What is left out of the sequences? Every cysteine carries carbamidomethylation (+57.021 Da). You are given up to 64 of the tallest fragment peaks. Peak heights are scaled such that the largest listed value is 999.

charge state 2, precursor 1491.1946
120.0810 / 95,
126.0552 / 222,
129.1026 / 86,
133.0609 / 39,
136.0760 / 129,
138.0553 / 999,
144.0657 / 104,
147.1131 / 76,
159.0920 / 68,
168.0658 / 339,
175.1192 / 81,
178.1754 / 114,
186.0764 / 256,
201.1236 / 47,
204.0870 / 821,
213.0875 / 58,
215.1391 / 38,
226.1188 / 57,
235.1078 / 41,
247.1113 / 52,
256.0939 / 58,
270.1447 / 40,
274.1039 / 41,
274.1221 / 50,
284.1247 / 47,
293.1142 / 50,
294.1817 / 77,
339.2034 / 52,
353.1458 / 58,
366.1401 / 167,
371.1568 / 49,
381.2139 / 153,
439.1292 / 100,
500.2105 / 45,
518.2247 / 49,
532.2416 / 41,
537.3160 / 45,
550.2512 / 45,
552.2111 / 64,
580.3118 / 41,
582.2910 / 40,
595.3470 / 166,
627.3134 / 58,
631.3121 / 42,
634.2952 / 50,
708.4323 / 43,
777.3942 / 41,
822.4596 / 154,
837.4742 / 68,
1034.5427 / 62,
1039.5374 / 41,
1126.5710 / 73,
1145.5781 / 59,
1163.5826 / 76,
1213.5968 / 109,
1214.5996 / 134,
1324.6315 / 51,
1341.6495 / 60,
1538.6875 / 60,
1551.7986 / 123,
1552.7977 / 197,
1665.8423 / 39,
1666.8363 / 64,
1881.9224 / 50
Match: GSEYLCYDLSQNPIQSSSDEITLSFK (99%)
PTMs: only the fixed ones
Theoretical neutral mass: 2980.3648 Da
Precursor mass error: +3.3 ppm
Intensity explained: 32%
Backbone bonds with an ion: 14 of 25
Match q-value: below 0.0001
Fragment annotation:
120.08	Imm-F
129.10	y1-18
136.08	Imm-Y
147.11	y1
256.09	b3-18
274.10	b3
294.18	y2
339.20	int PIQ
381.21	y3
439.13	int CYD
532.24	b5-18
550.25	b5
552.21	int LCYD
595.35	y5
708.43	y6
837.47	y7
1039.54	y9
1126.57	y10
1213.60	y11
1214.60	y11 iso1
1324.63	y12-17
1341.65	y12
1551.80	y14
1552.80	y14 iso1
1665.84	y15
1666.84	y15 iso1

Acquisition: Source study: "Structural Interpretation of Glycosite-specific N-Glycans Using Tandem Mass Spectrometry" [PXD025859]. Conditions of this sample: organism: Mus musculus; material: brain; treatment: untreated; extract: MAX glycopeptide enrichment. Digested with trypsin. The instrument in this experiment was Orbitrap Fusion Lumos; ions were fragmented by HCD.